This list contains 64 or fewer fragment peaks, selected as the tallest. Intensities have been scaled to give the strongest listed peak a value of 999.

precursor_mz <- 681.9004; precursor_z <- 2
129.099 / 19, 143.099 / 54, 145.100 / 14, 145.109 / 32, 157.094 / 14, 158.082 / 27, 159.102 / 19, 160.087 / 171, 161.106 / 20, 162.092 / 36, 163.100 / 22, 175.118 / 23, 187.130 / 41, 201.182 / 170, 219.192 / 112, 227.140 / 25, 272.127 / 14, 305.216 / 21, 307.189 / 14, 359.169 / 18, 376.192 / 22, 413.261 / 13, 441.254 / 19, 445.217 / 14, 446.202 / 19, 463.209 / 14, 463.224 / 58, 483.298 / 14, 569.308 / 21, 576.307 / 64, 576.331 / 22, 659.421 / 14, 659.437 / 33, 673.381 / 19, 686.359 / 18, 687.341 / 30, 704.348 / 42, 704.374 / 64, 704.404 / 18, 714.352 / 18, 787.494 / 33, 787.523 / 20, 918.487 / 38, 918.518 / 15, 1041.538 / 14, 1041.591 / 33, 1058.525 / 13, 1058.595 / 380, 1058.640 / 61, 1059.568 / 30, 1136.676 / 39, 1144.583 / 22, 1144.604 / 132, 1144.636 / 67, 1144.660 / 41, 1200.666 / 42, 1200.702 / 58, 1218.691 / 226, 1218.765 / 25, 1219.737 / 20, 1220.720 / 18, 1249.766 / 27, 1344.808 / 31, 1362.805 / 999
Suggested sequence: [Acetyl]-ALK[iTRAQ8plex]QISSNR (90%)
PTMs: acetylation on the N-terminus and an iTRAQ 8-plex tag on K3 | Formula: C51[13C]7H103N18[15N]O18 | Calculated mass: 1361.7934 Da | Bond coverage: 6 of 8 | Source protein: S-formylglutathione hydrolase (Esd, Q9R0P3) | Species: Mus musculus | Precursor neutral mass: 1361.786 Da
Peaks accounted for:
y(1)	175.118
b(2)	227.140
y(3)-NH3	359.169
y(3)	376.192
y(4)-H2O	445.217
y(4)-NH3	446.202
y(4)	463.224
y(5)	576.307
b(3)	659.437
precursor-NH3(2+)	673.381
y(6)-H2O	686.359
y(6)-NH3	687.341
y(6)	704.374
b(4)	787.494
y(7)	1136.676

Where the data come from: The sample material stems from Mus musculus. The sample: material: cultured fibroblast cells; time: 24 h treatment; medium: DMEM with 10% fetal bovine serum; mixed in run: normal NIH-3T3 and Ras-transformed NIH-3T3 cells treated with vehicle (DMSO), geldanamycin, PU-H71 or pochoxime A. Digest: trypsin. Measurements were performed with TripleTOF 5600 as the instrument.